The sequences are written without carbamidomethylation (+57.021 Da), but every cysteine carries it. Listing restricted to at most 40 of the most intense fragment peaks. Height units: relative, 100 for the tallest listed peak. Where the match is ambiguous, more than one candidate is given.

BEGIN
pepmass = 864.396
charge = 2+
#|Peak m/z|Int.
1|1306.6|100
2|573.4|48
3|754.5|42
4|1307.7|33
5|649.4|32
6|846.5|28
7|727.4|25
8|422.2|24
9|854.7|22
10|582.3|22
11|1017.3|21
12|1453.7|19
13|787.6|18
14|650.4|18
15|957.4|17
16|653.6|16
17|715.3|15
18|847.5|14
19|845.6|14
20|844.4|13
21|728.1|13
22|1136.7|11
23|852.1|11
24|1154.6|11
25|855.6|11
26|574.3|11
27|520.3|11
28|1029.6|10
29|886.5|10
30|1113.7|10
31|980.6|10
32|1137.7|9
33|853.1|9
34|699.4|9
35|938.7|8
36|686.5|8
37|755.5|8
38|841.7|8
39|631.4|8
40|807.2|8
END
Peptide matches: {"NCFPDNLITACFQK": "firm"}
Modifications: only the fixed ones; Monoisotopic mass: 1726.7807 Da; Share of listed intensity explained: 39%; Residues whose order the peaks leave open: F3-N6, T9-A10, C11-K14
Ion assignments: 1306.6 -> y11 or b11 | 754.5 -> y6 | 727.4 -> y12++ | 422.2 -> b3 or y3 | 582.3 -> y4 | 1453.7 -> b12 or y12 | 957.4 -> b8-NH3 | 844.4 -> b7-NH3 | 980.6 -> y8 | 755.5 -> y6 isotope | 807.2 -> y13++

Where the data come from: The biological material was derived from Magallana gigas. Enzyme used for proteolysis: trypsin. MS2 resolution: low (0.5 m/z tolerance).